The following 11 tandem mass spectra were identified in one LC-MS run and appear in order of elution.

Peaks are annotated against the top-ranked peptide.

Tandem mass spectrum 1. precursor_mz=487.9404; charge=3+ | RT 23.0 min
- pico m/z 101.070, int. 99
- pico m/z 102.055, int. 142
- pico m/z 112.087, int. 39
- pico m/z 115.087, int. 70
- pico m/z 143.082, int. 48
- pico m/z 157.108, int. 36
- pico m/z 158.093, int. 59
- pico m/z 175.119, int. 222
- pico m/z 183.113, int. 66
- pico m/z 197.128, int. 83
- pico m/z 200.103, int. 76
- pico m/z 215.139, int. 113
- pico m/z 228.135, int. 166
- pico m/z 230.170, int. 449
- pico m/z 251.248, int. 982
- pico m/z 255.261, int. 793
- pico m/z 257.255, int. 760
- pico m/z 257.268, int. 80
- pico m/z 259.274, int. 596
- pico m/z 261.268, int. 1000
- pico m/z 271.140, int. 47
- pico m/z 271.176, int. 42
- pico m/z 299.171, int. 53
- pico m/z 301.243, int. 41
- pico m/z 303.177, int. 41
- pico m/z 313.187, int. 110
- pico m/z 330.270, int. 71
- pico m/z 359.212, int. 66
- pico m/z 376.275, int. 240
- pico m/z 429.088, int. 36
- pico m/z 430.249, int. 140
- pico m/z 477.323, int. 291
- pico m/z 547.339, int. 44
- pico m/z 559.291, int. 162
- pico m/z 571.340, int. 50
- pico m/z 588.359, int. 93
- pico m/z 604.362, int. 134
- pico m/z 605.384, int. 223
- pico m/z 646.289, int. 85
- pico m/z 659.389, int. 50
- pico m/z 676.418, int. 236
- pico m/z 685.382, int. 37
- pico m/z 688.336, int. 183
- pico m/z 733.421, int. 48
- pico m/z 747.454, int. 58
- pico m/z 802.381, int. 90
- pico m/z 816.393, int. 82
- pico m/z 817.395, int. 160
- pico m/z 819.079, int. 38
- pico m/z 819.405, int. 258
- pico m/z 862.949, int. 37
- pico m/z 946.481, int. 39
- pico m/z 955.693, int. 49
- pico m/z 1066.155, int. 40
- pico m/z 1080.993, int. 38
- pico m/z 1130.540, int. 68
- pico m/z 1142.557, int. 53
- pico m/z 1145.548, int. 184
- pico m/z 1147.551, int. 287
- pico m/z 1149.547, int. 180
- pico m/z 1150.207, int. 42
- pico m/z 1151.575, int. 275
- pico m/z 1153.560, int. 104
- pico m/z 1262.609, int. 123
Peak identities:
230.17 whole tag
175.12 y1
688.34 b4
559.29 b3
102.06 imm E
430.25 b2
101.07 imm Q
802.38 b5
359.21 b1
158.09 y1-NH3
303.18 y2
112.09 imm R-NH3
157.11 y1-H2O
Candidate sequences:
* [+229.1629]-EAEENK[+229.1629]QR, 90%

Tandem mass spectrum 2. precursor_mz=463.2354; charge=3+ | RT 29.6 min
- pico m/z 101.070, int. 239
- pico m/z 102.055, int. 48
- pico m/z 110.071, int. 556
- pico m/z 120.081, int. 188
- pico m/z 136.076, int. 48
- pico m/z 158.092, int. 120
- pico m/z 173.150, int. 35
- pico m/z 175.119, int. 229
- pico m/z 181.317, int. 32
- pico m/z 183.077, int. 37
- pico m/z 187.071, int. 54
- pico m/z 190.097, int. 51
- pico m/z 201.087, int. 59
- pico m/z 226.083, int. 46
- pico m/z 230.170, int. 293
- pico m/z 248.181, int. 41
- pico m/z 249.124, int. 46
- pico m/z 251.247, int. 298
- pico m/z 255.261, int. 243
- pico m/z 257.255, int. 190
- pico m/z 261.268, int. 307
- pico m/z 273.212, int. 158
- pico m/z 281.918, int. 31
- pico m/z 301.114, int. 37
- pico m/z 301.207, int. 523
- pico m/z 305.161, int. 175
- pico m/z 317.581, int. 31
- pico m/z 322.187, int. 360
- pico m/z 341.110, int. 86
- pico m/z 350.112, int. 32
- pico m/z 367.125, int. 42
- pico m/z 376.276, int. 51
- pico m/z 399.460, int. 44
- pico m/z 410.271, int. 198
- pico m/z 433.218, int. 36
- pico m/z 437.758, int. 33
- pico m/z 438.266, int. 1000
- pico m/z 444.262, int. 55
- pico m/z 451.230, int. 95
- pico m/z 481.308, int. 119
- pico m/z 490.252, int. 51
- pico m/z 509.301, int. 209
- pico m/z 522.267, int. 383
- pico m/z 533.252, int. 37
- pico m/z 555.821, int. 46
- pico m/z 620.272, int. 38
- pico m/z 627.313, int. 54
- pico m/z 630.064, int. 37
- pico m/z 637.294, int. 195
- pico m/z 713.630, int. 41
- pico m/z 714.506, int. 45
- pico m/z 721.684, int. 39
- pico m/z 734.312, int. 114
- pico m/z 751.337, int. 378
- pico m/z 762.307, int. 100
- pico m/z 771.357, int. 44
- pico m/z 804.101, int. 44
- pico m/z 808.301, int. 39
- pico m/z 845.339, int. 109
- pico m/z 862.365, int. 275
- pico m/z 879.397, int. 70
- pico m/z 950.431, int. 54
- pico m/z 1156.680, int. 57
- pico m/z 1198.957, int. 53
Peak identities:
438.27 b2
110.07 imm H
301.21 b1
522.27 y4
751.34 y6
322.19 y2
230.17 whole tag
862.37 y7-NH3
101.07 imm Q
175.12 y1
509.30 b3
410.27 a2
637.29 y5
120.08 imm F
305.16 y2-NH3
273.21 a1
158.09 y1-NH3
481.31 a3
734.31 y6-NH3
451.23 y3
879.40 y7
201.09 AE internal
187.07 DA internal
950.43 y8
102.06 imm E
620.27 y5-NH3
301.11 NDA internal
183.08 AE-H2O internal
433.22 y3-H2O
Candidate sequences:
* [+229.1629]-AHAQNDAEFR, 99%

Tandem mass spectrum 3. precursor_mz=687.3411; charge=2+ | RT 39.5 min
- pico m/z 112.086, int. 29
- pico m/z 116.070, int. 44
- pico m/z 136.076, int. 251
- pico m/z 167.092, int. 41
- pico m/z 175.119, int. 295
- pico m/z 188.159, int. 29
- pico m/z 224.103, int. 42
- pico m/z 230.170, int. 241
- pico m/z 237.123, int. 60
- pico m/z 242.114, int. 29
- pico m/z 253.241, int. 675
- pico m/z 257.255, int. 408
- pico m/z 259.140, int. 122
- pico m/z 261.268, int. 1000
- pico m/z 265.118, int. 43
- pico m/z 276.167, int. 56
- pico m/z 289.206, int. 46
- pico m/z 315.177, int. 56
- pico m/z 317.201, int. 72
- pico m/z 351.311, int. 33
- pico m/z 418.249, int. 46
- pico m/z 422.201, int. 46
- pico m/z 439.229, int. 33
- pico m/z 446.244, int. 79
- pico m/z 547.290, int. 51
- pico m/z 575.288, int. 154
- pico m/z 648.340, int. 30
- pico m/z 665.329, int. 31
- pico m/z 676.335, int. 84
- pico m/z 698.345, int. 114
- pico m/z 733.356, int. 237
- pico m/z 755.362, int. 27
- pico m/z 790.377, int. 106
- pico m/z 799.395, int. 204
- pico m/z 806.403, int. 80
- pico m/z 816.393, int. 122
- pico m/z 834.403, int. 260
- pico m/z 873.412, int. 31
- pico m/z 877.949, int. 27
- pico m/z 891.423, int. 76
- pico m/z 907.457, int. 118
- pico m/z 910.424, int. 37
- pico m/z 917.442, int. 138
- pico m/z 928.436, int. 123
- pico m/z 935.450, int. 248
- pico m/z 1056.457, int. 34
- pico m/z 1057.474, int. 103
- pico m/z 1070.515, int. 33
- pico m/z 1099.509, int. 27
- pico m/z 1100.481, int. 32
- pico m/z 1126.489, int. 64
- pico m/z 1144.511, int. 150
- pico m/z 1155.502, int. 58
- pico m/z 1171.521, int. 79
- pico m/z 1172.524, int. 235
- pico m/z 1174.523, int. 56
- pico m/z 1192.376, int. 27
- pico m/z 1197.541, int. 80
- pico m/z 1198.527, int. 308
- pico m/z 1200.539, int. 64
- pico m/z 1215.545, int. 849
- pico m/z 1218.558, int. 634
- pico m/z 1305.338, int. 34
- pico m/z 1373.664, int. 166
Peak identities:
175.12 y1
834.40 b6
136.08 imm Y
935.45 b7
230.17 whole tag
733.36 b5
799.40 y7
1373.66 precursor
575.29 b3
917.44 b7-H2O
928.44 y8
816.39 b6-H2O
259.14 y2-NH3
907.46 a7
698.35 y6
1057.47 y9
676.34 b4
806.40 a6
446.24 b2
317.20 b1
276.17 y2
547.29 a3
289.21 a1
422.20 y3-NH3
418.25 a2
910.42 y8-H2O
439.23 y3
648.34 a4
112.09 imm R-NH3
Candidate sequences:
* [+229.1629]-SEETGTTYTR, 99%

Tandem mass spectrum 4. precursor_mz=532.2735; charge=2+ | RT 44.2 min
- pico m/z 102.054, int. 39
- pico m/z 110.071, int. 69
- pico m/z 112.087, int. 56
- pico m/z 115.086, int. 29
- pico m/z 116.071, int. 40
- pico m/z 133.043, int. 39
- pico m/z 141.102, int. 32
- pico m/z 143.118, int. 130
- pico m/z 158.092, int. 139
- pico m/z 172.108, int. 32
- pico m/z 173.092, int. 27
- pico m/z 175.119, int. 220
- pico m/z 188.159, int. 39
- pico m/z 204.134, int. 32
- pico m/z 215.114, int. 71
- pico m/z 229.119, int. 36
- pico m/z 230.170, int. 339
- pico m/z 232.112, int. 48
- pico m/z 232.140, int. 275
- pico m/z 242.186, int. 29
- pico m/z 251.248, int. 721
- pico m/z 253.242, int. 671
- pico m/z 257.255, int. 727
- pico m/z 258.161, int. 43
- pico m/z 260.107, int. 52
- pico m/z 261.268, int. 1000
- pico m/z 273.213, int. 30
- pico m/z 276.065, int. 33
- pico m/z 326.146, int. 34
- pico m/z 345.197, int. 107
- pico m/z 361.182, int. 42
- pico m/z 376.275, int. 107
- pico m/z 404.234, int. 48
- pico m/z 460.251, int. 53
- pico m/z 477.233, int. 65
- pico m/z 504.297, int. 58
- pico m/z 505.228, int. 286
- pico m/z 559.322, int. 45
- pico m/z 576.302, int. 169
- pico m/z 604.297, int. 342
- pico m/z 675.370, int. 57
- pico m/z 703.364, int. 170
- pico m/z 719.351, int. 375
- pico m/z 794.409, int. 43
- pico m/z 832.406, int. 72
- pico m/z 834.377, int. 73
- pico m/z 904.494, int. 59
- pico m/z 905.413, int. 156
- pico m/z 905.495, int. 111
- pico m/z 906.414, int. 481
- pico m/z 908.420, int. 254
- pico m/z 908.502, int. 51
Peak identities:
719.35 y6
604.30 b3
230.17 whole tag
505.23 b2
232.14 y2
175.12 y1
703.36 b4
576.30 a3
158.09 y1-NH3
345.20 b1
832.41 b5
215.11 y2-NH3
477.23 a2
675.37 a4
112.09 imm R-NH3
460.25 y4
559.32 y5
361.18 y3
133.04 imm C(cam)
102.05 imm E
Candidate sequences:
* [+229.1629]-DC[+57.0215]VVEGR, 99%

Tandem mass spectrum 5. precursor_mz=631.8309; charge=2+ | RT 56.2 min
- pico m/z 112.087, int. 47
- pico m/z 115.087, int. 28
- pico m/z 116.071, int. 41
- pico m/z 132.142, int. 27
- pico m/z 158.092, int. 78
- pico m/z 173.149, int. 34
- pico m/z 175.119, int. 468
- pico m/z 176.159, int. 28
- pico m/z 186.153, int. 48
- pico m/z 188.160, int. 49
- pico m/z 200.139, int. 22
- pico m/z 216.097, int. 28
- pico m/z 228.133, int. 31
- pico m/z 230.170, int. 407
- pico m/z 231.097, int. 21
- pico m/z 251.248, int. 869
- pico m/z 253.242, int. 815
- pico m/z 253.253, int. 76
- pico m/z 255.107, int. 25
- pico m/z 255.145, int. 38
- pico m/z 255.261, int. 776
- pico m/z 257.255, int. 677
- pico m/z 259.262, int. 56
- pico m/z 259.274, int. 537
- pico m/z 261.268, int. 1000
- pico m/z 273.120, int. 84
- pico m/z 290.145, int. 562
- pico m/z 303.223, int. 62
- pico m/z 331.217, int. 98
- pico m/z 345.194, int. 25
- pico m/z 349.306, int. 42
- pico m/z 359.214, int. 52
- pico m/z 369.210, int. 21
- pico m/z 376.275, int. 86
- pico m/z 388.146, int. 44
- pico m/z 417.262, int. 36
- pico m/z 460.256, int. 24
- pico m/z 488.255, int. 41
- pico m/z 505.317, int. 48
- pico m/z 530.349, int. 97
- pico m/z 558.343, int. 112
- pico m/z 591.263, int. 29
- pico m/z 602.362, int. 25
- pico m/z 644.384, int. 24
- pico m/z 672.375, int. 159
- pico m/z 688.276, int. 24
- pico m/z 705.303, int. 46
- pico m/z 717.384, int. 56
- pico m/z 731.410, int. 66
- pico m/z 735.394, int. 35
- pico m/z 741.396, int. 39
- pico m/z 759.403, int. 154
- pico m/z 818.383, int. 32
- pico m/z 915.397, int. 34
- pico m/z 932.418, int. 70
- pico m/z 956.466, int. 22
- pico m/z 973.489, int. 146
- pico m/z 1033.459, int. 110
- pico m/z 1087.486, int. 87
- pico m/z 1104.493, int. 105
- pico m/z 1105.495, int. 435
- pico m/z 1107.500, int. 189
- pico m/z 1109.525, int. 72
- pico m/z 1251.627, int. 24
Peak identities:
290.15 y2
175.12 y1
230.17 whole tag
558.34 b3
331.22 b1
530.35 a3
273.12 y2-NH3
158.09 y1-NH3
303.22 a1
112.09 imm R-NH3
388.15 y3-NH3
417.26 a2
Candidate sequences:
* [+229.1629]-TNLNSVDDR, 98%

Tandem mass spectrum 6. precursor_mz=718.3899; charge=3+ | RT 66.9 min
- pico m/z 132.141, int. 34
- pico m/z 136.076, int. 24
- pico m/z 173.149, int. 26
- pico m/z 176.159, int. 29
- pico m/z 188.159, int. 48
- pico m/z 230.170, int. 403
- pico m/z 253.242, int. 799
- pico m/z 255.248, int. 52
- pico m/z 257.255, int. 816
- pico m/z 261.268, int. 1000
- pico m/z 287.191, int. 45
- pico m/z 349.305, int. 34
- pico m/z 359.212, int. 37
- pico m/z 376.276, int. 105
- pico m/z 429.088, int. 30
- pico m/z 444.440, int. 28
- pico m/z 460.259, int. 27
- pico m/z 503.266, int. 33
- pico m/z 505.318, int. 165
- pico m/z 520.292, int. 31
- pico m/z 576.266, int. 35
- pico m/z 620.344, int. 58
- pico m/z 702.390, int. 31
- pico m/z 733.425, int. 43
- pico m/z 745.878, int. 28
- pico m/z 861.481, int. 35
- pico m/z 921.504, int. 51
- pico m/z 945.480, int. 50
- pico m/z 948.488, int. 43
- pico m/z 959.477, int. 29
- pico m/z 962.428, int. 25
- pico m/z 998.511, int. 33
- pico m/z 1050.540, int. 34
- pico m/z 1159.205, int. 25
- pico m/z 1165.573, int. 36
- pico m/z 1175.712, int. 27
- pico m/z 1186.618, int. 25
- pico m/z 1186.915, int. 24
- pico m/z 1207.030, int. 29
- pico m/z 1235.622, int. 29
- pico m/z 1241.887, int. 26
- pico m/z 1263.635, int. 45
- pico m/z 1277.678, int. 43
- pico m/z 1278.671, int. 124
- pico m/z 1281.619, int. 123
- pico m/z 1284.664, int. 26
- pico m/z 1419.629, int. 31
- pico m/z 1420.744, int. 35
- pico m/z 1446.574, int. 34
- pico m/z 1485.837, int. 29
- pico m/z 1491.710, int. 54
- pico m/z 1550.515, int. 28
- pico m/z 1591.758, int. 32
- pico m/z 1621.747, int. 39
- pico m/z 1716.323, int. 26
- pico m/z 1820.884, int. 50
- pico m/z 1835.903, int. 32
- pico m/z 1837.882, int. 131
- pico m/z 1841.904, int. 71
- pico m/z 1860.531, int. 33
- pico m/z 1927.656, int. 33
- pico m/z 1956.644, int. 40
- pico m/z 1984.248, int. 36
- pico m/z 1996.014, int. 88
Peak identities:
230.17 whole tag
505.32 y2
376.28 y1
620.34 y3
921.50 y6
287.19 b1
733.43 y4
1165.57 y8
1420.74 b9
1050.54 y7
503.27 b3
Candidate sequences:
* [+229.1629]-GSEK[+229.1629]QDESTIDEK[+229.1629], 90%

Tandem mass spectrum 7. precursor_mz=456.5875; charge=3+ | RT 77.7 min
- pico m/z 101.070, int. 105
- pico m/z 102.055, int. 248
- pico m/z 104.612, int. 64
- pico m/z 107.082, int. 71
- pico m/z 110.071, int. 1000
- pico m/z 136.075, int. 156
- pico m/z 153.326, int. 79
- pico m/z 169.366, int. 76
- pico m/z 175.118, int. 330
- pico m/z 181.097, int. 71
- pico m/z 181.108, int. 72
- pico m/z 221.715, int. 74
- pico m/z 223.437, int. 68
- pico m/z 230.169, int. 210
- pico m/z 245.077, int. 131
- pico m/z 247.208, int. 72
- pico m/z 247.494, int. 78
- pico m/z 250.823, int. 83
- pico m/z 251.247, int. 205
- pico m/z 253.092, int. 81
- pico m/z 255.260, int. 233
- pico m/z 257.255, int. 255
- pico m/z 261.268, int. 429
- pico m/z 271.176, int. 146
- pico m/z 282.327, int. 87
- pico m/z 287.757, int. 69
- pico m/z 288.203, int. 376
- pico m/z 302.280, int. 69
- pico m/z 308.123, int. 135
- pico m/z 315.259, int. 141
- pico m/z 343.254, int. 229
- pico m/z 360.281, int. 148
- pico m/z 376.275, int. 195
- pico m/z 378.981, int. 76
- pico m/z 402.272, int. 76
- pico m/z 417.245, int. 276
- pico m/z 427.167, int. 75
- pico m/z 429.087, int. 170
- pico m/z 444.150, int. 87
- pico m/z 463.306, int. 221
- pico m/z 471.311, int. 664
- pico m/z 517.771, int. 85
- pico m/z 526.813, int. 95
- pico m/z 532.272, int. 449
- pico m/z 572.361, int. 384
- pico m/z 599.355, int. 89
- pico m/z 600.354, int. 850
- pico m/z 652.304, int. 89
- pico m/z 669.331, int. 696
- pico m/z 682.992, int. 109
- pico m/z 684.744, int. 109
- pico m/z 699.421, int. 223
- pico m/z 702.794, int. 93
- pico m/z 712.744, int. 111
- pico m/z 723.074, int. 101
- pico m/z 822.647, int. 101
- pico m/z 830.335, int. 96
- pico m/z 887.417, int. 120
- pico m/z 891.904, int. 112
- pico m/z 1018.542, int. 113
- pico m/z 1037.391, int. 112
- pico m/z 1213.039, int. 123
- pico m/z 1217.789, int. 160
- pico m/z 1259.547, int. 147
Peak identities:
110.07 imm H
600.35 b3
669.33 y5
471.31 b2
532.27 y4
572.36 a3
288.20 y2
175.12 y1
417.25 y3
102.06 imm E
343.25 b1
699.42 b4
230.17 whole tag
271.18 y2-NH3
315.26 a1
245.08 DE internal
101.07 imm Q
652.30 y5-NH3
253.09 HD internal
Candidate sequences:
* [+229.1629]-LQEVHDELR, 99%

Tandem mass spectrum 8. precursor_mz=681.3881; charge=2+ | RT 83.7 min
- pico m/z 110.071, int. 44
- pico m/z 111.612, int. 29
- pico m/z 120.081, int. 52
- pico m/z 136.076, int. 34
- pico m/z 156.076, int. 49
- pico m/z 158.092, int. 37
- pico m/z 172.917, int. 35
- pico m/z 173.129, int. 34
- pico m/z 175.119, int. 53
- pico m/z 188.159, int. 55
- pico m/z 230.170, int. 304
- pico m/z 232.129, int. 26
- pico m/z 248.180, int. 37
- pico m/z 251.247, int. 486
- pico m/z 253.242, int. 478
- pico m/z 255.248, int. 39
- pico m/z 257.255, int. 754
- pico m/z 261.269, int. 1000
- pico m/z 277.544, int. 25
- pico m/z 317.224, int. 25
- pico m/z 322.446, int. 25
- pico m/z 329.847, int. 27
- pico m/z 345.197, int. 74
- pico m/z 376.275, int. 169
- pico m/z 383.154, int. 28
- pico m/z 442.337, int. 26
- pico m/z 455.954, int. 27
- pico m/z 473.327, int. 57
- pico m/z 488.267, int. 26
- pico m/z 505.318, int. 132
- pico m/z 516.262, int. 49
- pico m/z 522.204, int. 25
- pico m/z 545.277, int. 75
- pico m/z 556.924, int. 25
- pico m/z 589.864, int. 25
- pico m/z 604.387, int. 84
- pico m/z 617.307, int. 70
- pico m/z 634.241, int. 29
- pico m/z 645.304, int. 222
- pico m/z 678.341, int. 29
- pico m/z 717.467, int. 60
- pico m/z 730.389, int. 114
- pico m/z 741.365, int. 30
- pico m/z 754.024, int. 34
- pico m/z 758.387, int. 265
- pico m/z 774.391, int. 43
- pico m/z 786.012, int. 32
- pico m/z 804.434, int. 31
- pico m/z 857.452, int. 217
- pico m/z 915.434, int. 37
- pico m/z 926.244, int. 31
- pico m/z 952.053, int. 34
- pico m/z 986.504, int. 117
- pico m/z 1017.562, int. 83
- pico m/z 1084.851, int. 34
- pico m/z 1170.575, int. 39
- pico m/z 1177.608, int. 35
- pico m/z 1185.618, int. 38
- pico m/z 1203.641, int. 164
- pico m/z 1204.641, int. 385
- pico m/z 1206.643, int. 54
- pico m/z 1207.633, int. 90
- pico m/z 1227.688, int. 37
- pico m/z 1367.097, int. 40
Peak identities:
230.17 whole tag
758.39 b5
645.30 b4
857.45 b6
376.28 y1
505.32 y2
986.50 b7
730.39 a5
604.39 y3
345.20 b1
617.31 a4
717.47 y4
516.26 b3
741.37 b5-NH3
488.27 a3
Candidate sequences:
* [+229.1629]-DGNELVEK[+229.1629], 99%

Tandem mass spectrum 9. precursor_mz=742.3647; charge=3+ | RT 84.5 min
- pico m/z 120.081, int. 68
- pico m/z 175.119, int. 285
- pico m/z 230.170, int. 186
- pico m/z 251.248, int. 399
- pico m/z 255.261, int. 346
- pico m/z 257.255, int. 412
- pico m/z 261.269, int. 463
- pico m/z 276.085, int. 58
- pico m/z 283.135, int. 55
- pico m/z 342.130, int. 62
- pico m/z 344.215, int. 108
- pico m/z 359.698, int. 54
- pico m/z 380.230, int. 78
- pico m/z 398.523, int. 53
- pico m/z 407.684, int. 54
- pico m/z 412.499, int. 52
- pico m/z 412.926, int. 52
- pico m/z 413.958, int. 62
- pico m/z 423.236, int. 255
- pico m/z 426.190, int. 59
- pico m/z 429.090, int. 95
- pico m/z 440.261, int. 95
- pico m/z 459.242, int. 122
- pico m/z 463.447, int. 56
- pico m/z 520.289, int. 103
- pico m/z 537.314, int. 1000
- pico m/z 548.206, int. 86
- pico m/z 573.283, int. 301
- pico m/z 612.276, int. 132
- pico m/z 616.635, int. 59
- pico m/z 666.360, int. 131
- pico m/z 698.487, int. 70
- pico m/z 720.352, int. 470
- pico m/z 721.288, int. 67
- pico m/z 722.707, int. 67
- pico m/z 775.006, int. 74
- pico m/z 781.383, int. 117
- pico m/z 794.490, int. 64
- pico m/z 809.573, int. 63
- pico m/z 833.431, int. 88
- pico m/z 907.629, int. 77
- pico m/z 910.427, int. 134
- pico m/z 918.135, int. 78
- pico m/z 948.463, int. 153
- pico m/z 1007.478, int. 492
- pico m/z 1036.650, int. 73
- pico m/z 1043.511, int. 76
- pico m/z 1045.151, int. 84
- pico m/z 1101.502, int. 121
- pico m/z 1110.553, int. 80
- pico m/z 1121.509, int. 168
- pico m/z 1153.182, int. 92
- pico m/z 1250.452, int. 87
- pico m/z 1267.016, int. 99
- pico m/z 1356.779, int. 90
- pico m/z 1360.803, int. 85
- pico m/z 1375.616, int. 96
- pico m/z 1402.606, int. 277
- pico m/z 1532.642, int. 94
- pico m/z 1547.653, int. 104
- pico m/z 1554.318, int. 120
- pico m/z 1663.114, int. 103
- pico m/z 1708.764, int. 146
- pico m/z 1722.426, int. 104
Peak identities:
537.31 y5
1007.48 y9
720.35 b4
573.28 b3
175.12 y1
423.24 y4-NH3
230.17 whole tag
948.46 b6
910.43 y8
666.36 y6
459.24 b2
781.38 y7
344.22 b1
520.29 y5-NH3
1375.62 y12-NH3
440.26 y4
833.43 b5
120.08 imm F
342.13 PED internal
Candidate sequences:
* [+229.1629]-NDNFIDRNPEDEPPPAR, 99%

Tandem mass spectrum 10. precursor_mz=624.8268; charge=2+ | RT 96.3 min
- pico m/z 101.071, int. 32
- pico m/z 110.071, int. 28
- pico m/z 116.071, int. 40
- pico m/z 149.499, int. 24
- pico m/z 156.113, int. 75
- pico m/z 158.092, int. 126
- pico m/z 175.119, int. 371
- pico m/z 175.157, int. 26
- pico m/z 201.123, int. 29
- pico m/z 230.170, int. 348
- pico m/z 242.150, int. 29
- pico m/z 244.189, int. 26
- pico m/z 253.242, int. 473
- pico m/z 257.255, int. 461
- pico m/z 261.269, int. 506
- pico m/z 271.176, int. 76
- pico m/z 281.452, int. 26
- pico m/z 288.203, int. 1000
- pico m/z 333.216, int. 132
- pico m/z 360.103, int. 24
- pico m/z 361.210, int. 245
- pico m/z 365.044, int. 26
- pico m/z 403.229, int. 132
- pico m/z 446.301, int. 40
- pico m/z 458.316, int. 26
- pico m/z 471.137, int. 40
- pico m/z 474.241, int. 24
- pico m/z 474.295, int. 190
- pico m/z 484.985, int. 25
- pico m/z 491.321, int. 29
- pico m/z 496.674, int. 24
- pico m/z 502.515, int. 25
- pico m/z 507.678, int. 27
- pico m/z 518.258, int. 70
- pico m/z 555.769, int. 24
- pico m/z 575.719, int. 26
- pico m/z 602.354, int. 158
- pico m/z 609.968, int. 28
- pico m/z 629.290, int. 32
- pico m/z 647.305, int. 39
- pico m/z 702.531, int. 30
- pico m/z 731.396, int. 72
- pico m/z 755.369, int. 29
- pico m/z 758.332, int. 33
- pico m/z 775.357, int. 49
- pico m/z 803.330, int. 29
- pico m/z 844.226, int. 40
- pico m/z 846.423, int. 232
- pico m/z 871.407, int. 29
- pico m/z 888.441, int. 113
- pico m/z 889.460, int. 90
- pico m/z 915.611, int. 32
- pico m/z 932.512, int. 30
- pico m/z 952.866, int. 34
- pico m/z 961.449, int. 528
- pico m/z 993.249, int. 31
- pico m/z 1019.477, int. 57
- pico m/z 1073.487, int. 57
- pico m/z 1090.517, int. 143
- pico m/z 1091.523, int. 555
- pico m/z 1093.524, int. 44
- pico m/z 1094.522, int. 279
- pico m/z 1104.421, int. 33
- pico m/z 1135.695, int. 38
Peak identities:
288.20 y2
961.45 b6
175.12 y1
230.17 whole tag
361.21 b1
846.42 b5
474.30 b2
602.35 b3
333.22 a1
403.23 y3
158.09 y1-NH3
888.44 y7
271.18 y2-NH3
731.40 b4
518.26 y4
775.36 y6
446.30 a2
647.31 y5
758.33 y6-NH3
629.29 y5-H2O
101.07 imm Q
871.41 y7-NH3
242.15 LQ internal
360.10 EDD internal
Candidate sequences:
* [+229.1629]-MLQEDDLR, 99%

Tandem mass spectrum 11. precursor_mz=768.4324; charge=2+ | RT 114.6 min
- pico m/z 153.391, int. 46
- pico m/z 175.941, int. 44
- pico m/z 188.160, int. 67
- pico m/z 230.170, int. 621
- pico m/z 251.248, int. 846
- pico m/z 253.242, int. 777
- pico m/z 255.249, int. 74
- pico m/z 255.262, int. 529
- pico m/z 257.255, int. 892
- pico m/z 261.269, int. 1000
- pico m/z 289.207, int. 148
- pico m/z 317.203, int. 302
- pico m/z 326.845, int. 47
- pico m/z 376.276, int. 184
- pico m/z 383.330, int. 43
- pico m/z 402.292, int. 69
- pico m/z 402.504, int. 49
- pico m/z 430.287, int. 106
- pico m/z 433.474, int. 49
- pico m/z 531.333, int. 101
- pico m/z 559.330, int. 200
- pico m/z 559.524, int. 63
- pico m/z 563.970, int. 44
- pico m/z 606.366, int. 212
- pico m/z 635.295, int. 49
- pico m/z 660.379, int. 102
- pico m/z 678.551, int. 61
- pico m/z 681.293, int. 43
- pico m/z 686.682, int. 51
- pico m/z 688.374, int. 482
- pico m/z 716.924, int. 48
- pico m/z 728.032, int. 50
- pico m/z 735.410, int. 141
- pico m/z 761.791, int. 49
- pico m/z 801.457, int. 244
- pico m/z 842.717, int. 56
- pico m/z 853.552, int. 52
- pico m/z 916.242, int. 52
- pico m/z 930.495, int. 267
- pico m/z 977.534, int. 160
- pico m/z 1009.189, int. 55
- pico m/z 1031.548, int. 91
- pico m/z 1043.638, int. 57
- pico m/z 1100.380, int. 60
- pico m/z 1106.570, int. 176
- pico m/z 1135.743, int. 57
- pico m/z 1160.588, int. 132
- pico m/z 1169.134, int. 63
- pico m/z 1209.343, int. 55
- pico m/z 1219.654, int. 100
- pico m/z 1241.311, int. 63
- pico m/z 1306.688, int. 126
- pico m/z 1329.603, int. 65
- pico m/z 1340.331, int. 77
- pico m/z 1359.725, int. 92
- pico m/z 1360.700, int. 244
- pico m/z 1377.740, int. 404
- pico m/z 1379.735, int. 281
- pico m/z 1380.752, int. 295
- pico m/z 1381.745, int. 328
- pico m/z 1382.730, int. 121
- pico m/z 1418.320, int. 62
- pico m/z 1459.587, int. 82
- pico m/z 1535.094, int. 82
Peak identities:
230.17 whole tag
688.37 b4
317.20 b1
930.50 b6
801.46 b5
606.37 y3
559.33 b3
376.28 y1
1106.57 y7
977.53 y6
289.21 a1
735.41 y4
1160.59 b8
430.29 b2
660.38 a4
531.33 a3
1219.65 y8
1031.55 b7
402.29 a2
Candidate sequences:
* [+229.1629]-SIEELETEK[+229.1629], 99%

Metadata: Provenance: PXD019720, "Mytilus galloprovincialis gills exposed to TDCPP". Sampled organism(s): Mytilus galloprovincialis. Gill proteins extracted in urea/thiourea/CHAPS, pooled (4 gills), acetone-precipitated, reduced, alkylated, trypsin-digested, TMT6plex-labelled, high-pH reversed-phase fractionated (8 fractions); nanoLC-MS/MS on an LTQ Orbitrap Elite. Conditions of this sample: run type: fraction series; material: gills; mixed conditions: control, solvent control (acetone) and TDCPP 10 µg/L at 7 and 28 days; extract: high pH reversed-phase peptide fraction; fraction: fraction 1. Protein digestion was performed with trypsin. Recorded on LTQ Orbitrap Elite.